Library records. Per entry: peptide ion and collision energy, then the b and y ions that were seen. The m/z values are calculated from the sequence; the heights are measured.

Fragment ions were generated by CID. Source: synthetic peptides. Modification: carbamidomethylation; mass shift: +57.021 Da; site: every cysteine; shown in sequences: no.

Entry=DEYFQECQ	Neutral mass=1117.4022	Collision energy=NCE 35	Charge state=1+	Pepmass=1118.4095
MZ  Intensity [%]  ion
408.140  11  b3
436.150  7  y3
555.209  11  b4
564.208  25  y4
683.267  22  b5
711.277  38  y5
812.310  100  b6
874.340  46  y6
972.340  99  b7
1003.383  2  y7
$$$$

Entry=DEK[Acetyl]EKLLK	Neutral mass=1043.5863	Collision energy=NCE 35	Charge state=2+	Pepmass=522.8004
MZ  Intensity [%]  ion
245.077  6  b2
251.192  2  y4^2+
260.197  11  y2
315.713  2  y5^2+
336.664  4  b5^2+
373.281  11  y3
393.206  11  b6^2+
400.766  64  y6^2+
415.182  5  b3
449.748  4  b7^2+
465.287  100  y7^2+
501.376  11  y4
544.225  10  b4
630.419  3  y5
672.320  45  b5
785.404  16  b6
800.524  26  y6
898.488  39  b7
929.567  2  y7
$$$$

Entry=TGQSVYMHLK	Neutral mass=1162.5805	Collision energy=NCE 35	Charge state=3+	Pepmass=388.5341
MZ  Intensity [%]  ion
130.602  7  y2^2+
147.113  7  y1
159.076  29  b2
199.132  1  y3^2+
260.197  5  y2
264.652  4  y4^2+
287.135  7  b3
346.183  34  y5^2+
374.167  9  b4
395.718  2  y6^2+
397.256  6  y3
439.234  63  y7^2+
452.703  2  b8^2+
473.235  9  b5
503.263  58  y8^2+
509.245  3  b9^2+
528.296  22  y4
531.774  100  y9^2+
636.299  3  b6
691.360  41  y5
790.428  2  y6
877.460  4  y7
$$$$

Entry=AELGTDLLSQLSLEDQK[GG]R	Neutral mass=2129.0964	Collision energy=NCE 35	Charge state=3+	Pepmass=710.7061
MZ  Intensity [%]  ion
201.087  4  b2
314.171  11  b3
371.193  3  b4
417.257  3  y2
451.738  4  y6^2+
472.240  4  b5
495.254  8  y7^2+
545.315  5  y3
551.796  4  y8^2+
587.267  5  b6
615.826  4  y9^2+
659.341  45  y10^2+
660.342  14  y4
700.351  5  b7
715.884  3  y11^2+
772.426  22  y12^2+
789.385  12  y5
813.435  7  b8
829.939  23  y13^2+
880.463  22  y14^2+
900.467  43  b9
902.469  4  y6
908.974  96  y15^2+
965.516  100  y16^2+
989.501  8  y7
1028.526  1  b10
1030.037  3  y17^2+
1102.585  3  y8
1141.610  3  b11
$$$$

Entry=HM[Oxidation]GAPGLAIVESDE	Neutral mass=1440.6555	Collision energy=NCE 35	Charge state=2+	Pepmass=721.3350
MZ  Intensity [%]  ion
263.087  5  y2
285.102  2  b2
342.123  2  b3
350.119  15  y3
376.181  4  b8^2+
413.160  39  b4
432.723  14  b9^2+
479.162  26  y4
482.258  12  b10^2+
510.213  1  b5
546.779  17  b11^2+
567.234  3  b6
578.230  57  y5
590.295  16  b12^2+
647.808  26  b13^2+
680.318  26  b7
691.314  42  y6
751.356  28  b8
762.352  17  y7
864.440  100  b9
875.436  2  y8
932.457  1  y9
963.508  74  b10
1029.510  50  y10
1092.551  36  b11
1179.583  10  b12
1294.610  2  b13
$$$$

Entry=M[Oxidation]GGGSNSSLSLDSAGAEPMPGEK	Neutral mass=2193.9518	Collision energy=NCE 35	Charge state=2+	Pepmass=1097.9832
MZ  Intensity [%]  ion
430.230  47  y4
520.182  3  b6
561.270  1  y5
607.214  6  b7
658.323  100  y6
694.246  1  b8
787.365  40  y7
794.880  4  y16^2+
807.330  9  b9
858.403  15  y8
894.362  4  b10
895.417  4  y18^2+
915.424  63  y9
938.933  1  y19^2+
967.444  3  y20^2+
986.461  21  y10
995.955  8  y21^2+
1007.446  12  b11
1073.493  56  y11
1122.473  14  b12
1188.520  57  y12
1209.505  7  b13
1280.542  14  b14
1301.604  23  y13
1337.564  6  b15
1388.636  82  y14
1408.601  16  b16
1501.720  27  y15
1537.643  51  b17
1588.752  21  y16
1634.696  2  b18
1675.784  16  y17
1765.737  45  b19
1789.827  3  y18
1876.859  3  y19
1990.902  1  y21
$$$$

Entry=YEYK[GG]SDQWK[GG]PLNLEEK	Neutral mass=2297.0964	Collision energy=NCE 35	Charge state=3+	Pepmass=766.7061
MZ  Intensity [%]  ion
276.155  4  y2
293.113  11  b2
349.661  1  b4^2+
373.208  2  y6^2+
393.177  3  b5^2+
405.198  2  y3
421.735  5  y7^2+
450.690  1  b6^2+
456.177  6  b3
514.720  4  b7^2+
518.282  5  y4
542.803  19  y8^2+
607.759  5  b8^2+
632.325  6  y5
635.843  11  y9^2+
698.314  9  b4
699.872  5  y10^2+
728.828  100  b9^2+
745.409  11  y6
757.386  22  y11^2+
777.355  2  b10^2+
785.346  5  b5
800.902  15  y12^2+
833.897  2  b11^2+
842.462  97  y7
890.918  3  b12^2+
900.373  8  b6
921.971  22  y13^2+
947.460  7  b13^2+
1003.503  35  y14^2+
1011.981  13  b14^2+
1028.432  7  b7
1068.024  5  y15^2+
1076.503  6  b15^2+
1084.600  9  y8
1214.511  6  b8
1270.679  2  y9
1456.649  3  b9
$$$$

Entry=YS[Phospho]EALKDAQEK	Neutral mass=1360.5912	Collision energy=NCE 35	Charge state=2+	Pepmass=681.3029
MZ  Intensity [%]  ion
276.155  13  y2
295.643  3  y5^2+
331.069  11  b2
359.690  1  y6^2+
386.667  11  b6^2+
404.214  14  y3
444.181  5  b7^2+
451.751  13  y8^2+
460.112  5  b3
475.251  100  y4
516.272  55  y9^2+
531.149  9  b4
543.729  10  b9^2+
590.278  47  y5
599.771  27  y10^2+
644.233  9  b5
718.373  33  y6
772.328  5  b6
831.457  14  y7
887.355  21  b7
902.494  19  y8
958.392  3  b8
1031.537  4  y9
1086.450  4  b9
1215.493  22  b10
$$$$

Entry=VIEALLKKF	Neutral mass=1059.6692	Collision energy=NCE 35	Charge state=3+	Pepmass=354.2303
MZ  Intensity [%]  ion
213.160  9  b2
360.244  2  y6^2+
424.766  100  y7^2+
481.308  64  y8^2+
$$$$

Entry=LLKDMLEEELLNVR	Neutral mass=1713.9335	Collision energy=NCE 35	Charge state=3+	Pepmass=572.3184
MZ  Intensity [%]  ion
175.119  5  y1
227.175  8  b2
274.187  10  y2
307.703  8  y5^2+
355.270  3  b3
372.224  5  y6^2+
388.230  62  y3
422.236  8  b7^2+
436.745  5  y7^2+
470.297  5  b4
486.757  8  b8^2+
501.314  100  y4
551.278  38  b9^2+
557.809  8  y9^2+
601.338  5  b5
607.820  36  b10^2+
614.398  36  y5
664.363  36  b11^2+
680.842  5  y11^2+
714.422  15  b6
721.384  15  b12^2+
743.441  21  y6
744.890  23  y12^2+
770.918  13  b13^2+
801.432  8  y13^2+
843.464  13  b7
872.484  8  y7
972.507  8  b8
1101.550  13  b9
1214.634  5  b10
$$$$

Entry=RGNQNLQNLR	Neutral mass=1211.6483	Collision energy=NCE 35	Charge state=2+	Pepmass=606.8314
MZ  Intensity [%]  ion
175.119  20  y1
288.203  30  y2
328.173  20  b3
402.246  10  y3
456.231  20  b4
463.234  20  b8^2+
519.776  20  b9^2+
530.305  20  y4
570.274  50  b5
643.389  20  y5
683.358  60  b6
757.432  20  y6
811.417  100  b7
885.490  10  y7
925.460  70  b8
999.533  10  y8
1038.544  80  b9
1056.554  80  y9
$$$$

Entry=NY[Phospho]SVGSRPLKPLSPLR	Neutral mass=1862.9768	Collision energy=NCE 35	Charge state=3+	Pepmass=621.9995
MZ  Intensity [%]  ion
341.716  17  y6^2+
358.080  31  b2
385.256  3  y3
405.763  5  y7^2+
422.671  2  b7^2+
445.112  12  b3
471.197  1  b8^2+
472.288  16  y4
510.832  22  y9^2+
527.740  6  b9^2+
544.180  6  b4
585.372  10  y5
588.882  23  y10^2+
591.787  16  b10^2+
601.202  8  b5
632.398  11  y11^2+
640.313  4  b11^2+
660.909  100  y12^2+
682.425  89  y6
688.234  2  b6
696.855  3  b12^2+
710.443  32  y13^2+
740.371  1  b13^2+
753.959  80  y14^2+
788.898  2  b14^2+
810.520  5  y7
844.335  21  b7
845.440  9  b15^2+
875.474  17  y15^2+
941.388  1  b8
1020.656  3  y9
1054.472  13  b9
1182.567  12  b10
$$$$